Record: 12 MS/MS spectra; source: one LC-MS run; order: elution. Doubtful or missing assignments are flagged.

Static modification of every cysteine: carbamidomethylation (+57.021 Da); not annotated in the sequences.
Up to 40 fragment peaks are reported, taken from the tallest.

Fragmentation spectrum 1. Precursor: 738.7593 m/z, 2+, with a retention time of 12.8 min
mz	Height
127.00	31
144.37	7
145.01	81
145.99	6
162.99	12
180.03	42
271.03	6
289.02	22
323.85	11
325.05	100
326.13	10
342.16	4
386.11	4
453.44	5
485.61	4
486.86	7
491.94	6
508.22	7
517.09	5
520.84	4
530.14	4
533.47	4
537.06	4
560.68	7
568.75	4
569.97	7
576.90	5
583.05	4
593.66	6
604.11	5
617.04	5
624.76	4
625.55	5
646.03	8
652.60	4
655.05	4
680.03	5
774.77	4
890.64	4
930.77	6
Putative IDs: unknown

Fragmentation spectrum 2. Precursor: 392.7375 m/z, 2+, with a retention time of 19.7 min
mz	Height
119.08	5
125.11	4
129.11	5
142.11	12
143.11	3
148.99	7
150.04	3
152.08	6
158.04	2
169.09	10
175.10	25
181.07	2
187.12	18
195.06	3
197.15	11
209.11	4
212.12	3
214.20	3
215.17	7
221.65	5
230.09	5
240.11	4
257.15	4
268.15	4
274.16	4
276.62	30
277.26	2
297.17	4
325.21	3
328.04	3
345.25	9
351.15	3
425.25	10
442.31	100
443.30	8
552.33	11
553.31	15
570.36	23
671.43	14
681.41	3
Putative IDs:
1. LTAGPAVR [0.60]
2. TLAGPLGR [0.35]
Peaks accounted for, assuming the first: [(175.10, "y1"), (274.16, "y2"), (345.25, "y3"), (442.31, "y4"), (221.65, "y4²⁺"), (570.36, "y6"), (671.43, "y7"), (215.17, "b2"), (158.04, "y1-NH3"), (257.15, "y2-NH3"), (425.25, "y4-NH3"), (552.33, "y6-H2O"), (553.31, "y6-NH3"), (197.15, "b2-H2O"), (268.15, "b3-H2O"), (325.21, "b4-H2O"), (187.12, "a2"), (443.30, "y4 M+1")]

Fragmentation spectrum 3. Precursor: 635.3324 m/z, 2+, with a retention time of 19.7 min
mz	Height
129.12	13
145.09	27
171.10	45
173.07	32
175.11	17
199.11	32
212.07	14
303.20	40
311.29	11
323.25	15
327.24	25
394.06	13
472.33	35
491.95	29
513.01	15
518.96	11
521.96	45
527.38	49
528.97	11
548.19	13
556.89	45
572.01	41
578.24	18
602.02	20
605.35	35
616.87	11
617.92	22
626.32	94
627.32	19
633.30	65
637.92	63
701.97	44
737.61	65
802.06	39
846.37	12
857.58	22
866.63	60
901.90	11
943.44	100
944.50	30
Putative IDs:
1. VVQPNVSQDQR [0.90]
Chemical formula: C52H88N18O19 | Calculated monoisotopic mass: 1268.6473 Da | Matched intensity: 38% | Order not shown by the fragments: N5-V6, S7-D9
Peaks accounted for: [(175.11, "y1"), (303.20, "y2"), (633.30, "y5"), (846.37, "y7"), (943.44, "y8"), (472.33, "y8²⁺"), (199.11, "b2"), (327.24, "b3"), (171.10, "a2"), (626.32, "prec-H2O²⁺"), (944.50, "y8 M+1")]

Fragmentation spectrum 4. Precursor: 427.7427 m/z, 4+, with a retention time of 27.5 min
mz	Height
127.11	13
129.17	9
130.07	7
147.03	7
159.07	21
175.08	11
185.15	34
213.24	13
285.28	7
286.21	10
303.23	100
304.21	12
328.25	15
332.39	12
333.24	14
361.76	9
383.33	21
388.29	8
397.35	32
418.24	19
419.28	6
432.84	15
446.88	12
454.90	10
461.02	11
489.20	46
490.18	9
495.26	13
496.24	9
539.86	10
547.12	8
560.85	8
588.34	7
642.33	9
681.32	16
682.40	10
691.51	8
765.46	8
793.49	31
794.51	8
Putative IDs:
1. VLDPGKRPVSAVADQR [0.99]
Chemical formula: C73H126N24O23 | Calculated monoisotopic mass: 1706.9428 Da | Matched intensity: 49% | Order not shown by the fragments: V1-L2, P4-A11
Peaks accounted for: [(175.08, "y1"), (303.23, "y2"), (418.24, "y3"), (489.20, "y4"), (588.34, "y5"), (461.02, "y13³⁺"), (213.24, "b2"), (328.25, "b3"), (560.85, "b11²⁺"), (285.28, "y2-H2O"), (286.21, "y2-NH3"), (185.15, "a2"), (642.33, "y6-NH3 or y12²⁺"), (419.28, "y3 M+1"), (490.18, "y4 M+1")]

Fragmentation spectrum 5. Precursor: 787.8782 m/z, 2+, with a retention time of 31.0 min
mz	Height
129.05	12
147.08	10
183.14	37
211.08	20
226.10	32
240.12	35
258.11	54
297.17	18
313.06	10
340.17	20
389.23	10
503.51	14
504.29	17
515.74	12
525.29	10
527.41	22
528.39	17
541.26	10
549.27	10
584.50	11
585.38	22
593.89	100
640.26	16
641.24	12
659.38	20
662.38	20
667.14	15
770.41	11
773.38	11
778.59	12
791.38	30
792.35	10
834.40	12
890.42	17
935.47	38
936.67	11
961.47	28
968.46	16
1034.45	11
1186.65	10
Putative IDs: unidentified

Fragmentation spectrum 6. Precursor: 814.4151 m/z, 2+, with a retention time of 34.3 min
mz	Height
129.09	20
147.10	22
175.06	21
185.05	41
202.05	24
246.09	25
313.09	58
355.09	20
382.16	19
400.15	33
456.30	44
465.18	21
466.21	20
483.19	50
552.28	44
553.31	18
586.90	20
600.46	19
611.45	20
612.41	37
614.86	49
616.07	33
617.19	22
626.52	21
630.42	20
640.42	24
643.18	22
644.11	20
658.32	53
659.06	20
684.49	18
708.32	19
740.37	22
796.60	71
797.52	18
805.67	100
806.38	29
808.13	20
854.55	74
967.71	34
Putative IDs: unidentified

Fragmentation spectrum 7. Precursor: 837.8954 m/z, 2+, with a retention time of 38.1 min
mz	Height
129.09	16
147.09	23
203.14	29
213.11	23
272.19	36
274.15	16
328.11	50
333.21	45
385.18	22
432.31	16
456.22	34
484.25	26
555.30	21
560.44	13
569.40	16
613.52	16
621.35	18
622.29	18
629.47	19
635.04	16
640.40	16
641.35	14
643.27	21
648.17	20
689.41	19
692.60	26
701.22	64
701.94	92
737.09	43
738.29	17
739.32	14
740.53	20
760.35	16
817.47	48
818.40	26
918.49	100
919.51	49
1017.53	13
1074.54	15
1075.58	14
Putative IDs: unknown

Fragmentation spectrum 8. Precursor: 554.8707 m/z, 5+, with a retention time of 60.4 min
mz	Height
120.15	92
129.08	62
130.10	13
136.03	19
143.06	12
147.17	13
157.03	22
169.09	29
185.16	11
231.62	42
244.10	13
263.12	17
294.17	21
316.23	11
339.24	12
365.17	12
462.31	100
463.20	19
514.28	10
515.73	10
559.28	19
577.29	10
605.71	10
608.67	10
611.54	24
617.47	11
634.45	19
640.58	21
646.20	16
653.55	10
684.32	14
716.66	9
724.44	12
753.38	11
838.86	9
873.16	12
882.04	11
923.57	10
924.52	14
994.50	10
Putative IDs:
1. GVSLIGHHETGGAVSHYESQFDPAFK [0.99]
Chemical formula: C124H180N34O39 | Calculated monoisotopic mass: 2769.3147 Da | Matched intensity: 64% | Order not shown by the fragments: G1-V2, L4-E18
Peaks accounted for: [(147.17, "y1"), (294.17, "y2"), (365.17, "y3"), (462.31, "y4"), (231.62, "y4²⁺"), (577.29, "y5"), (724.44, "y6"), (157.03, "b2"), (244.10, "b3"), (611.54, "b18³⁺"), (640.58, "b19³⁺"), (559.28, "y5-H2O"), (339.24, "b4-H2O"), (129.08, "a2 or y1-H2O"), (120.15, "Imm-F"), (136.03, "Imm-Y"), (463.20, "y4 M+1")]

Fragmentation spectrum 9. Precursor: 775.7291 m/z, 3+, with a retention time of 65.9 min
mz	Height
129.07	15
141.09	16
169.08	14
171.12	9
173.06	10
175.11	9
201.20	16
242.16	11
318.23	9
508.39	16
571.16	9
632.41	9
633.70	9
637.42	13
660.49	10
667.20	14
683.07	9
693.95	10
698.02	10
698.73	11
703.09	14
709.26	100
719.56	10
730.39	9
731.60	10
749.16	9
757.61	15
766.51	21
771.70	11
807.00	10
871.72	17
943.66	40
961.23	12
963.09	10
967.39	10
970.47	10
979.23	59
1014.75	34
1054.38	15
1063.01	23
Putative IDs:
1. ISPAAGSEFAVLKSDNATGNFTK [0.90]
Chemical formula: C102H161N27O35 | Calculated monoisotopic mass: 2324.1648 Da | Matched intensity: 56% | Order not shown by the fragments: I1-S2, G6-E8, F9-A10, V11-K13, D15-A17, T18-K23
Peaks accounted for: [(667.20, "y6"), (967.39, "y9"), (1054.38, "y10"), (698.02, "y13²⁺"), (807.00, "y15²⁺"), (943.66, "y18²⁺"), (979.23, "y19²⁺"), (1014.75, "y20²⁺"), (1063.01, "y21²⁺"), (709.26, "y21³⁺"), (201.20, "b2"), (129.07, "y1-H2O"), (173.06, "a2"), (871.72, "y16²⁺ or b18-H2O²⁺")]

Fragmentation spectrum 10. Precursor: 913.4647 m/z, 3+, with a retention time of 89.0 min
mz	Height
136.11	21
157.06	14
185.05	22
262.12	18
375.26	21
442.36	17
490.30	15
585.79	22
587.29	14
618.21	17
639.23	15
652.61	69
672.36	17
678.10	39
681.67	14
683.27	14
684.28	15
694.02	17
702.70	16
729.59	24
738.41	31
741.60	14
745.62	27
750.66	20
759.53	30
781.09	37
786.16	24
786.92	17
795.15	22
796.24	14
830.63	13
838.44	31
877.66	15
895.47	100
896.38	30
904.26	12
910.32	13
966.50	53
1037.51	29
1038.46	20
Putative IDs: unidentified

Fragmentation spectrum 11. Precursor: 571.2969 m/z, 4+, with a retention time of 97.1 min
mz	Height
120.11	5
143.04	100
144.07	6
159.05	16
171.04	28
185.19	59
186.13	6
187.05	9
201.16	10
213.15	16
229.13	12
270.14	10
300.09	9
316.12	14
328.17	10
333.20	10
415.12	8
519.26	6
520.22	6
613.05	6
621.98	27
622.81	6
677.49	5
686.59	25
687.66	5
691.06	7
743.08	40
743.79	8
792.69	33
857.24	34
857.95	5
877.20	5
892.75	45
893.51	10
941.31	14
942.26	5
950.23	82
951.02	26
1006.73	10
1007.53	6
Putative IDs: unknown

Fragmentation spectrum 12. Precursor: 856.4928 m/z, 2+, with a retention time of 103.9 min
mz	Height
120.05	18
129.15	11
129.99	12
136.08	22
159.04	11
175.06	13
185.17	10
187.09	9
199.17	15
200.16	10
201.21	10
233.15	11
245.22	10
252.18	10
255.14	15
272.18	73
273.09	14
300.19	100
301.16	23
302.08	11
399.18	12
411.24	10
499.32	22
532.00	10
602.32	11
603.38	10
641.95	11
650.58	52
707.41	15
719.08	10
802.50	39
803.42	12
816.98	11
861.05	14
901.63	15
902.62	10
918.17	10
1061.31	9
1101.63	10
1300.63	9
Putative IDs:
1. WLIPTAEVSLTNIVR [0.95]
Chemical formula: C79H130N20O22 | Calculated monoisotopic mass: 1710.9669 Da | Matched intensity: 47% | Order not shown by the fragments: W1-L2, P4-T5, A6-E7, S9-L10, T11-V14
Peaks accounted for: [(175.06, "y1"), (602.32, "y5"), (802.50, "y7"), (901.63, "y8"), (1101.63, "y10"), (650.58, "y12²⁺"), (300.19, "b2"), (272.18, "a2"), (803.42, "y7 M+1"), (902.62, "y8 M+1")]

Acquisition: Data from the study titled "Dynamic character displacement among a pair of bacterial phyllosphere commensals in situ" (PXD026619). Species listed for the study: Rhizobium sp. Leaf68 and Sphingomonas sp. Leaf257. The proteins were cleaved with trypsin. Spectra from Orbitrap Fusion, fragmentation method HCD. Fragment tolerance: 0.5 m/z.